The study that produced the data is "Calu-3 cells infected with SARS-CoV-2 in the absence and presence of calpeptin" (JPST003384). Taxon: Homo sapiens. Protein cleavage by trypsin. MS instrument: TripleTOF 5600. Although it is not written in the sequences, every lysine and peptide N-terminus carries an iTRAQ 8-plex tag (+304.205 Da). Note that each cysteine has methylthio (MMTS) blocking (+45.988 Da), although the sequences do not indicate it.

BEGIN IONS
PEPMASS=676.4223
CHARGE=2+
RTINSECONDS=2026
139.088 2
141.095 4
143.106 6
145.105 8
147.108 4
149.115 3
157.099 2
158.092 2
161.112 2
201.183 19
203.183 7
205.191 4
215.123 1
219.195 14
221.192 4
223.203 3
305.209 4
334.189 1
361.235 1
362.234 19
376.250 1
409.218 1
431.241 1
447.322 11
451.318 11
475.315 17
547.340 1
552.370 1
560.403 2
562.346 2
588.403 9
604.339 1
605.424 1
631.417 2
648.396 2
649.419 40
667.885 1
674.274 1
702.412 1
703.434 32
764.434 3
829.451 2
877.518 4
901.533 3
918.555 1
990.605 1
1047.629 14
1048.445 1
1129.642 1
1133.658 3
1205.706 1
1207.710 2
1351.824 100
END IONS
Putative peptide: GIIDPTK (confident, 99%)
Mods: only the fixed ones; Theoretical neutral mass: 1350.8332 Da; Bonds covered: 6 of 6; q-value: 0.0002; Protein's organism: Homo sapiens; Precursor neutral mass: 1350.830 Da; Order not shown by the fragments: none
Interpreted peaks: 362.234 [b1] | 447.322 [a2] | 451.318 [y1] | 475.315 [b2] | 552.370 [y2] | 560.403 [a3] | 588.403 [b3] | 631.417 [y3-H2O] | 649.419 [y3] | 703.434 [b4] | 764.434 [y4] | 877.518 [y5] | 901.533 [b6] | 990.605 [y6]